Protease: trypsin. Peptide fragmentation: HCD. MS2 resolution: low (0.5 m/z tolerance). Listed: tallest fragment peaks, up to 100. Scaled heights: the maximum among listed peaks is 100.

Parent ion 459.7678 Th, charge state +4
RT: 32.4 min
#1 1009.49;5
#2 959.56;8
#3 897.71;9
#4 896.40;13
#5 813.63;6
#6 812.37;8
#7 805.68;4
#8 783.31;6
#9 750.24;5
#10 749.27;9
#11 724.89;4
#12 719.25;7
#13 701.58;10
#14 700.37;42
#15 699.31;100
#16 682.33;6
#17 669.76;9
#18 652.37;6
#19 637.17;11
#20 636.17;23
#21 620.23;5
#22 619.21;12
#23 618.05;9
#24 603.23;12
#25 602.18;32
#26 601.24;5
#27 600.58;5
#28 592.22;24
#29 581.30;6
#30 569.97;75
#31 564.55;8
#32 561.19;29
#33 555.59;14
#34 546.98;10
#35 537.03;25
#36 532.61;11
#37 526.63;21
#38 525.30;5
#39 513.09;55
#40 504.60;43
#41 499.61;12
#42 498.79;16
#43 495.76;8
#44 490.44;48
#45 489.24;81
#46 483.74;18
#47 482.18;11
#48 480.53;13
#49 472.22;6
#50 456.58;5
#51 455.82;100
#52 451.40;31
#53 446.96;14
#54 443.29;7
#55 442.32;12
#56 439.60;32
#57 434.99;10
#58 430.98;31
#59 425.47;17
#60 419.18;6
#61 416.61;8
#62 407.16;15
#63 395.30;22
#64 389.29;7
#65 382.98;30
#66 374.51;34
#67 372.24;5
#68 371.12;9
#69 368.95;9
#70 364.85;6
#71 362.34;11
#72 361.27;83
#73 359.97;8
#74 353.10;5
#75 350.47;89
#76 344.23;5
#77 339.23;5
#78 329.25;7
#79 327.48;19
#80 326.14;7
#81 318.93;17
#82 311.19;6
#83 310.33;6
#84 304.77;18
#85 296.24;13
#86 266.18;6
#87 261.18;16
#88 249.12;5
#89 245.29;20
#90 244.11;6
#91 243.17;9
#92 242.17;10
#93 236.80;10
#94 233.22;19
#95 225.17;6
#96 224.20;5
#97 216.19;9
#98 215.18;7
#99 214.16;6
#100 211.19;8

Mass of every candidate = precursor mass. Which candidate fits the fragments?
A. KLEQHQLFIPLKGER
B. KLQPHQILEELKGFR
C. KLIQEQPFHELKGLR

Choice A (KLEQHQLFIPLKGER).

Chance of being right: 0.99
Fragment ions: {"361.27": "y3", "489.24": "y4", "245.29": "y4++", "602.18": "y5", "699.31": "y6", "350.47": "y6++", "812.37": "y7", "959.56": "y8", "480.53": "y8++", "537.03": "y9++", "669.76": "y11++", "242.17": "b2", "371.12": "b3", "636.17": "b5", "382.98": "b6++", "439.60": "b7++", "513.09": "b8++", "618.05": "b10++", "682.33": "y6-NH3", "225.17": "b2-NH3", "353.10": "b3-H2O", "482.18": "b4-NH3", "619.21": "b5-NH3", "214.16": "a2", "362.34": "y3 M+1", "603.23": "y5 M+1", "620.23": "b5-NH3 M+1", "637.17": "b5 M+1", "700.37": "y6 M+1"}